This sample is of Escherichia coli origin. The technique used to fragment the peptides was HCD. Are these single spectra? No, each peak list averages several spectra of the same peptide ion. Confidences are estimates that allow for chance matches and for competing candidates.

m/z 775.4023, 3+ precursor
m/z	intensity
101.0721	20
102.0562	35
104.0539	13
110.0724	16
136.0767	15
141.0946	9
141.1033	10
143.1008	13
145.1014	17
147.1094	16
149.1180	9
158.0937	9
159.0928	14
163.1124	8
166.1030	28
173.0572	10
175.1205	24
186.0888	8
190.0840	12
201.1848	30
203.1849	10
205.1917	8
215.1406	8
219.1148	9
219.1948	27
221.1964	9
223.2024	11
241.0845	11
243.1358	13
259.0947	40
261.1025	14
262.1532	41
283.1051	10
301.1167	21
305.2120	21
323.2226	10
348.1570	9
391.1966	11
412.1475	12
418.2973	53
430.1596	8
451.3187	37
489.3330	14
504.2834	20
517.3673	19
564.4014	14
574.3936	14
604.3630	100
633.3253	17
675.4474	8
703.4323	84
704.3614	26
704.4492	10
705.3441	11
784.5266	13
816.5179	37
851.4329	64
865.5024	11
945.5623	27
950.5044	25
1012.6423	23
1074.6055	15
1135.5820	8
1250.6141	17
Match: [iTRAQ8plex]-LADVIEEN[Deamidated]GQVFAELESR
Reliability: confident
Elemental formula: C94[13C]7H162N25[15N]O36; Theoretical neutral mass: 2323.1850 Da; Bond coverage: 16 of 17; Protein's organism: Escherichia coli
Ion assignments: 101.0721 = Imm-Q, 102.0562 = Imm-E, 158.0937 = y1-NH3+, 173.0572 = int N[Deamidated]G, 175.1205 = y1+, 186.0888 = int GQ, 215.1406 = int IE-CO, 219.1148 = int FA, 241.0845 = int EE-H2O, 243.1358 = int IE, 259.0947 = int EE, 262.1532 = y2+, 301.1167 = int N[Deamidated]GQ, 305.2120 = intact tag, 348.1570 = int FAE, 391.1966 = y3+, 418.2973 = b1+, 430.1596 = int EN[Deamidated]GQ, 489.3330 = b2+, 504.2834 = y4+, 604.3630 = b3+, 633.3253 = y5+, 675.4474 = a4+, 703.4323 = b4+, 704.3614 = y6+, 816.5179 = b5+, 851.4329 = y7+, 945.5623 = b6+, 950.5044 = y8+, 1074.6055 = b7+, 1135.5820 = y10+, 1250.6141 = y11+